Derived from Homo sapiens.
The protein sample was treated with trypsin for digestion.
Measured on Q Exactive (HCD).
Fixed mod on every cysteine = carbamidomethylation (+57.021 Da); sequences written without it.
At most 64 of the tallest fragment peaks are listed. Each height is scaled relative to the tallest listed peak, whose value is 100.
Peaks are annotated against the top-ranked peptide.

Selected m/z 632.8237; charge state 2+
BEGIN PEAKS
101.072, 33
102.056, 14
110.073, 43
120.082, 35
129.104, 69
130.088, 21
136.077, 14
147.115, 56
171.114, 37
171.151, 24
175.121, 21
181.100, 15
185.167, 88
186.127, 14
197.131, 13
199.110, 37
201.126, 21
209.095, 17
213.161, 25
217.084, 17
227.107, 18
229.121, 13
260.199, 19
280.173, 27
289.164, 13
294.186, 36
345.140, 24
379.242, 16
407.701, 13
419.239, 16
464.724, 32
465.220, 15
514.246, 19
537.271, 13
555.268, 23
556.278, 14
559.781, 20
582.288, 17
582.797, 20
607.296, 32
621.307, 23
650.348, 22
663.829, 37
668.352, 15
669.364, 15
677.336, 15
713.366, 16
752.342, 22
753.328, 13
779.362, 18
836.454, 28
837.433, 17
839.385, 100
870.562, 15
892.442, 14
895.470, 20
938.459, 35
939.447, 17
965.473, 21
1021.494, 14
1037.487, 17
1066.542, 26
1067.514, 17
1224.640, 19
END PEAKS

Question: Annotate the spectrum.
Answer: 147.115 -> y1 +K, 294.186 -> y2 +F, 537.271 -> y4 +QD, 650.348 -> y5 +I, 836.454 -> y6 +W, 965.473 -> y7 +E, 1066.542 -> y8 +T, 582.288 -> y9++ +P, 199.110 -> b2 +TP, 129.104 -> y1-H2O, 130.088 -> y1-NH3, 181.100 -> b2-H2O, 839.385 -> b7-NH3, 171.114 -> a2, 101.072 -> Q immonium, 102.056 -> E immonium, 120.082 -> F immonium

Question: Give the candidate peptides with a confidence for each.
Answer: TPTEWIQDFK
Certainty: near certain, 99%

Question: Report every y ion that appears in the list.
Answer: y1, y2, y4, y5, y6, y7, y8 and y9.

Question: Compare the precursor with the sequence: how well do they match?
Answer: The calculated m/z comes out at 632.8141, for an error of +15.2 ppm.

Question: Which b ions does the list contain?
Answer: b2.

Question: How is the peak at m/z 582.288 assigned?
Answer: That's y9++ at m/z 582.288, in other words the last 9 residues (PTEWIQDFK), charge 2+.